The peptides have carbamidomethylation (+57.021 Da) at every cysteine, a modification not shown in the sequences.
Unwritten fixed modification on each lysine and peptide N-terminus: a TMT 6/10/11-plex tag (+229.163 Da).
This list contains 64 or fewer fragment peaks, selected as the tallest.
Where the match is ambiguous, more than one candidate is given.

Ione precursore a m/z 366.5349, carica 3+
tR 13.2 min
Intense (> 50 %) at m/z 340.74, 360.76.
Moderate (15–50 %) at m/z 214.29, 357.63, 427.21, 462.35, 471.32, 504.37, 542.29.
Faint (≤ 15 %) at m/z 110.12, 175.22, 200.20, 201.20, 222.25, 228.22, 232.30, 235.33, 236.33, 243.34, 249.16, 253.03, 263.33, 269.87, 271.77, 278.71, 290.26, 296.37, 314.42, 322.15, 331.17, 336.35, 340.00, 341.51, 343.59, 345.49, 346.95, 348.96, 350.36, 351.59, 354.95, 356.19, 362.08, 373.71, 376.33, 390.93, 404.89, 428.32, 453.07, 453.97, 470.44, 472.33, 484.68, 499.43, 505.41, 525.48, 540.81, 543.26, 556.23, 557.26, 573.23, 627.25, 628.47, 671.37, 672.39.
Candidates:
* LQAEHDR - 99%
Precursor mass error: +0.1 ppm
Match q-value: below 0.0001
Source protein: ERC protein 2 (Erc2, Q6PH08)
Residues the ladder does not order: L1-Q2
Peak labels: 360.76 -> precursor-H2O^3, 427.21 -> y(3), 471.32 -> b(2), 542.29 -> b(3), 214.29 -> y(3)^2, 462.35 -> b(6)^2, 290.26 -> y(2), 269.87 -> y(4)-H2O^2, 314.42 -> y(5)^2, 671.37 -> b(4), 556.23 -> y(4), 175.22 -> y(1), 627.25 -> y(5), 404.89 -> b(5)^2, 428.32 -> y(3)+i, 472.33 -> b(2)+i, 543.26 -> b(3)+i, 110.12 -> imm(H), 557.26 -> y(4)+i, 672.39 -> b(4)+i

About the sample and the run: The sample under study is from Mus musculus. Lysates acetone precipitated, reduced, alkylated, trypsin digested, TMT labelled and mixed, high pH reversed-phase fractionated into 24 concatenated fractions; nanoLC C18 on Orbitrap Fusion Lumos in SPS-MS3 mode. Protein digestion was performed with trypsin. Fragmented by CID. Fragment m/z values are accurate only to about 0.5.